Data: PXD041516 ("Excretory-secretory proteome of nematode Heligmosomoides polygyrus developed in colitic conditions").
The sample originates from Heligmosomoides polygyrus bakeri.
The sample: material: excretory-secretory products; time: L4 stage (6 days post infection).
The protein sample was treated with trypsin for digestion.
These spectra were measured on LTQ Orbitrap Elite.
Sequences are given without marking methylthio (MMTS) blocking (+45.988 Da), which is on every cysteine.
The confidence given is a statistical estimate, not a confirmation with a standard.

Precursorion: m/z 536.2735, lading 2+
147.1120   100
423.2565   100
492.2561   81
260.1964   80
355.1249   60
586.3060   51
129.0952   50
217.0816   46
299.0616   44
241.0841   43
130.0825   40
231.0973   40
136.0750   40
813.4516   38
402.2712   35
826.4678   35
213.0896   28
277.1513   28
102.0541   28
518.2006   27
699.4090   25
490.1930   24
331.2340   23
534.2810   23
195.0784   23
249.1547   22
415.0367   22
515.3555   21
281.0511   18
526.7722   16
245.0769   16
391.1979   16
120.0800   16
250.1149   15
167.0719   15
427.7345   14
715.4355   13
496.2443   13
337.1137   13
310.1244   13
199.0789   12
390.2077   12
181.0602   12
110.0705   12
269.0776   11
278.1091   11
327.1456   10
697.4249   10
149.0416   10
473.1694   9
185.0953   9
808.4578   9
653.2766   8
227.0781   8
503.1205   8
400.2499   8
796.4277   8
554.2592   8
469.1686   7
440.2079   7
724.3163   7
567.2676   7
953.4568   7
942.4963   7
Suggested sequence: EENYIYLK
Conf.: 0.99
Runners-up: none found
Modified residues: none
Error: +3.7 ppm
Cleavages seen: 6 of 7
Specificity: one end was not made by the enzyme
Order not shown by the fragments: Y4-I5
Annotation:
mz,ion
102.0541,a1
136.0750,Y immonium
147.1120,y1
231.0973,a2
241.0841,b2-H2O
260.1964,y2
355.1249,b3-H2O
391.1979,int(NYI)
423.2565,y3
554.2592,int(NYIY)
699.4090,y5
796.4277,y6-NH3
813.4516,y6
942.4963,y7